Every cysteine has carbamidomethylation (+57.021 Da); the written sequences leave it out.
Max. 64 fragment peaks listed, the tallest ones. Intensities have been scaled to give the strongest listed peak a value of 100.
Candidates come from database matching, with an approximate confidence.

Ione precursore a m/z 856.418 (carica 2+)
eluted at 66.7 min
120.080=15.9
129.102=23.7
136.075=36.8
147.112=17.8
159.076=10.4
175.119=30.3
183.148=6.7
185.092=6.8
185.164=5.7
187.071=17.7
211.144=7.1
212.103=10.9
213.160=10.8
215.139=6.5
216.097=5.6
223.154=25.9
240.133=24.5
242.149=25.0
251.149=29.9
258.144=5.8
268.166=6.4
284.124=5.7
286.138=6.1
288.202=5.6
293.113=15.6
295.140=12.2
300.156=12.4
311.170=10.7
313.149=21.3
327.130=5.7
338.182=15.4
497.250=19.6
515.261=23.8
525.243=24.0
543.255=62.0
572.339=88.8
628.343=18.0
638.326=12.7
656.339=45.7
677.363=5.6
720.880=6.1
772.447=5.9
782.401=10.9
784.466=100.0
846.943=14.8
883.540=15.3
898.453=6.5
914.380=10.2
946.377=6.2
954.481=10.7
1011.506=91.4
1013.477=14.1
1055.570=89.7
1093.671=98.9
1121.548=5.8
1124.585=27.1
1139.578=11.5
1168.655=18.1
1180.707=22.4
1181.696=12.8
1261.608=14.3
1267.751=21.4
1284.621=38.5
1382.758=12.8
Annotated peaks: 175.119 [y1] | 338.182 [y2] | 782.401 [y6] | 954.481 [y8] | 1011.506 [y9] | 1124.585 [y10] | 1284.621 [y11] | 187.071 [b2] | 300.156 [b3] | 497.250 [y9-H2O++] | 1013.477 [b10-H2O] | 159.076 [a2] | 242.149 [internal IGA] | 515.261 [internal LQCI] | 136.075 [immonium Y]
Proposed peptide: GELQCIGATTLTEYR
Match confidence: confident, 99%
Also possible: none close
Formula: C72H118N20O26S | Calculated monoisotopic mass: 1710.8247 Da | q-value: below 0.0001 | Source protein: Clp R domain-containing protein (PANT1444_LOCUS13541, A0A7S0HT39) | Species: Phaeocystis antarctica | Order not fixed by the main ion series: G1-E2, A8-T9, T10-E13
Likely interfering peptide: GTVADSSPIVPISAQLR/2 at m/z 855.97, with 258.144 [b3] | 288.202 [y2] | 784.466 [y7] | 1093.671 [y10] | 1180.707 [y11] | 1382.758 [y13]

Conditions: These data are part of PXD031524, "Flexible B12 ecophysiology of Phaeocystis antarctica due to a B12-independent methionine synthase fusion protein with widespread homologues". Sample from Phaeocystis antarctica. Enzyme: trypsin. Instrument of acquisition: Q Exactive.